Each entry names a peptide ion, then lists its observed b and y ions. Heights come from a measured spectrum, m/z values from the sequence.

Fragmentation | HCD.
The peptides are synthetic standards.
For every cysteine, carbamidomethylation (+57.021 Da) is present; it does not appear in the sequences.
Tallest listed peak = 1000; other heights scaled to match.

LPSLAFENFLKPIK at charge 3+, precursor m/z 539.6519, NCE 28
    147.113 (79) = y1
    211.144 (194) = b2
    298.176 (73) = b3
    357.250 (176) = y3
    430.274 (84) = y7++
    485.345 (92) = y4
    494.795 (41) = y8++
    568.329 (183) = y9++
    598.429 (70) = y5
    603.848 (415) = y10++
    660.390 (191) = y11++
    679.379 (41) = b12++
    703.906 (1000) = y12++
    735.921 (57) = b13++
    752.432 (944) = y13++
    859.540 (82) = y7

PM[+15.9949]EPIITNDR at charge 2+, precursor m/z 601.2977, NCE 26
    175.119 (99) = y1
    245.095 (522) = b2
    290.146 (12) = y2
    374.138 (588) = b3
    404.189 (30) = y3
    414.732 (90) = y7++
    471.191 (14) = b4
    479.254 (16) = y8++
    505.237 (166) = y4
    552.771 (109) = y9++
    584.275 (69) = b5
    618.321 (133) = y5
    697.359 (71) = b6
    731.405 (47) = y6
    798.407 (12) = b7
    828.457 (1000) = y7
    912.450 (3) = b8
    957.500 (590) = y8
    1027.476 (39) = b9
    1104.535 (73) = y9

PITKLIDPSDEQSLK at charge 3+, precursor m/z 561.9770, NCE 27
    147.113 (224) = y1
    211.144 (268) = b2
    260.197 (63) = y2
    333.731 (122) = b6++
    391.245 (846) = b7++
    452.225 (1000) = y8++
    483.287 (115) = b9++
    509.738 (143) = y9++
    604.330 (123) = y5
    605.322 (106) = b11++
    666.455 (88) = b6
    686.870 (176) = y12++
    719.357 (209) = y6
    737.393 (685) = y13++
    781.482 (300) = b7
    793.935 (221) = y14++
    806.389 (232) = y7
    903.442 (706) = y8
    1018.469 (153) = y9

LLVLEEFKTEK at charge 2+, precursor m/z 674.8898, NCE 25
    147.113 (90) = y1
    227.175 (902) = b2
    276.155 (30) = y2
    326.244 (491) = b3
    377.203 (135) = y3
    439.328 (78) = b4
    455.729 (18) = y7++
    505.298 (72) = y4
    512.271 (164) = y8++
    561.806 (1000) = y9++
    568.370 (49) = b5
    618.348 (300) = y10++
    652.366 (130) = y5
    697.413 (47) = b6
    781.409 (230) = y6
    844.482 (31) = b7
    910.452 (510) = y7
    972.576 (22) = b8
    1023.536 (742) = y8
    1073.624 (27) = b9
    1122.604 (577) = y9
    1202.667 (67) = b10
    1235.688 (27) = y10

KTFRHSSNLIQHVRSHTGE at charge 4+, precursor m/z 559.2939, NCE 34
    148.060 (1000) = y1
    205.082 (225) = y2
    306.130 (142) = y3
    335.693 (60) = b5++
    379.209 (56) = b6++
    393.199 (28) = y7++
    461.728 (100) = y8++
    479.746 (127) = b8++
    525.757 (44) = y9++
    536.288 (182) = b9++
    582.299 (82) = y10++
    592.830 (115) = b10++
    619.986 (69) = y16+++
    638.841 (54) = y11++
    643.682 (98) = b16+++
    656.860 (95) = b11++
    669.009 (232) = y17+++
    686.322 (155) = y6
    695.863 (60) = y12++
    696.372 (89) = b18+++
    702.691 (613) = y18+++
    739.379 (84) = y13++
    785.390 (142) = y7
    922.449 (196) = y8
    929.475 (43) = y16++
    1050.508 (94) = y9

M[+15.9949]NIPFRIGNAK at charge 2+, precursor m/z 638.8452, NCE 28
    147.113 (87) = y1
    218.150 (51) = y2
    262.086 (443) = b2
    332.193 (25) = y3
    375.170 (458) = b3
    389.214 (31) = y4
    451.764 (89) = y8++
    502.298 (27) = y5
    508.306 (55) = y9++
    530.274 (20) = b9++
    565.327 (9) = y10++
    565.792 (20) = b10++
    658.399 (23) = y6
    775.392 (33) = b6
    805.468 (33) = y7
    888.476 (32) = b7
    902.521 (1000) = y8
    945.497 (29) = b8
    1015.605 (63) = y9
    1059.540 (43) = b9
    1129.648 (23) = y10
    1130.578 (44) = b10

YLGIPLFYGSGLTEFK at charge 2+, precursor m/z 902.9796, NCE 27
    147.113 (183) = y1
    277.155 (1000) = b2
    294.181 (151) = y2
    334.176 (75) = b3
    447.260 (206) = b4
    524.271 (167) = y4
    544.313 (239) = b5
    657.397 (132) = b6
    679.853 (637) = y12++
    764.906 (556) = y14++
    781.409 (84) = y7
    804.465 (85) = b7
    838.430 (774) = y8
    1001.494 (917) = y9
    1148.562 (574) = y10
    1261.646 (98) = y11
    1358.699 (688) = y12
    1528.805 (271) = y14

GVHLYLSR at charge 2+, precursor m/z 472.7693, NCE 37
    157.097 (34) = b2
    175.119 (325) = y1
    262.151 (52) = y2
    294.156 (443) = b3
    375.235 (149) = y3
    385.713 (32) = b7++
    394.724 (385) = y6++
    407.240 (83) = b4
    538.298 (907) = y4
    651.382 (1000) = y5
    788.441 (194) = y6

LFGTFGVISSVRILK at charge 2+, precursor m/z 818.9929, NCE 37
    147.113 (371) = y1
    260.197 (70) = y2
    261.160 (389) = b2
    318.181 (249) = b3
    715.482 (106) = y6
    802.515 (606) = y7
    915.599 (1000) = y8
    1014.667 (237) = y9
    1071.688 (865) = y10
    1218.757 (388) = y11
    1376.826 (346) = y13
    1377.789 (271) = b13

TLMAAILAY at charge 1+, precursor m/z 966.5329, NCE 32
    182.081 (42) = y1
    215.139 (385) = b2
    253.118 (74) = y2
    346.180 (324) = b3
    366.202 (26) = y3
    417.217 (460) = b4
    479.286 (8) = y4
    488.254 (1000) = b5
    601.338 (361) = b6
    714.422 (36) = b7
    785.459 (7) = b8

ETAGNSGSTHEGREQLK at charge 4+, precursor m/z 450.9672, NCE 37
    147.113 (587) = y1
    231.098 (88) = b2
    260.197 (198) = y2
    332.846 (85) = y8+++
    365.714 (202) = y6++
    366.528 (100) = y9+++
    388.255 (75) = y3
    414.546 (54) = y11+++
    430.235 (193) = y7++
    498.765 (1000) = y8++
    549.289 (436) = y9++
    592.805 (495) = y10++
    621.315 (650) = y11++
    664.831 (675) = y12++
    673.399 (70) = y5
    721.853 (46) = y13++
    730.421 (674) = y6
    750.363 (155) = y14++
    859.463 (840) = y7
    996.522 (323) = y8
    1097.570 (65) = y9
    1184.602 (47) = y10

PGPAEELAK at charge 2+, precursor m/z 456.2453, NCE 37
    147.113 (1000) = y1
    155.081 (919) = b2
    218.150 (412) = y2
    252.134 (141) = b3
    323.171 (151) = b4
    331.234 (271) = y3
    379.208 (494) = y7++
    452.214 (146) = b5
    460.277 (221) = y4
    581.257 (181) = b6
    589.319 (278) = y5
    660.356 (558) = y6
    694.341 (95) = b7
    757.409 (353) = y7
    814.430 (917) = y8

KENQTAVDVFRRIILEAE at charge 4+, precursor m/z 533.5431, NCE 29
    148.060 (466) = y1
    219.098 (92) = y2
    301.151 (20) = b5++
    372.188 (20) = b3
    500.246 (38) = b4
    557.649 (20) = b14+++
    595.344 (104) = b15+++
    623.369 (28) = y10++
    638.358 (937) = b16+++
    662.037 (1000) = b17+++
    680.883 (124) = y11++
    730.417 (311) = y12++
    765.936 (187) = y13++
    816.459 (23) = y14++
    886.427 (30) = b8

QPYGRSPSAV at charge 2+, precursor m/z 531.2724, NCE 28
    118.086 (781) = y1
    189.123 (664) = y2
    226.119 (13) = b2
    276.155 (21) = y3
    301.656 (8) = b5++
    373.208 (204) = y4
    389.182 (19) = b3
    418.717 (130) = y8++
    446.203 (27) = b4
    460.240 (74) = y5
    467.243 (295) = y9++
    472.733 (412) = b9++
    616.341 (59) = y6
    673.363 (525) = y7
    689.337 (13) = b6
    836.426 (1000) = y8
    873.421 (12) = b8
    933.479 (72) = y9
    944.458 (21) = b9